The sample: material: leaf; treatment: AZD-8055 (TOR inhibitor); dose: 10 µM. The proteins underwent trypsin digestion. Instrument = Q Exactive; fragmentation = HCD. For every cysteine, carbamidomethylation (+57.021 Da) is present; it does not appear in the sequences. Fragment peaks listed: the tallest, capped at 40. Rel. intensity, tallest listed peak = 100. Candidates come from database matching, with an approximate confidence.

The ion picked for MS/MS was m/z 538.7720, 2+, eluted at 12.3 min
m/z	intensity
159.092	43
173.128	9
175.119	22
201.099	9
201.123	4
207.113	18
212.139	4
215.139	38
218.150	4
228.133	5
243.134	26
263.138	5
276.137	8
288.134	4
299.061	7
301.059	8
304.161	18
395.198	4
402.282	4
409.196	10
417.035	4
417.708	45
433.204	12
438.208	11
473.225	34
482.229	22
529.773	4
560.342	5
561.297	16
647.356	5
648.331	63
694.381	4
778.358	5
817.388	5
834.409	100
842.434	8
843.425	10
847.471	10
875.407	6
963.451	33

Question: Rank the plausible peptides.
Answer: IEWSKEER
Est. probability: 0.99

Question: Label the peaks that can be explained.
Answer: y1 +R 175.119, y2 +E 304.161, y3 +E 433.204, y4 +K 561.297, y5 +S 648.331, y6 +W 834.409, y6++ 417.708, y7 +E 963.451, y7++ 482.229, b2 +IE 243.134, y6-NH3 817.388, y6-NH3++ 409.196, y7-H2O++ 473.225, a2 215.139, W immonium 159.092

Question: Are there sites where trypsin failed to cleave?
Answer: The count is 1, after K5.

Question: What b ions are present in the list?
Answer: b2.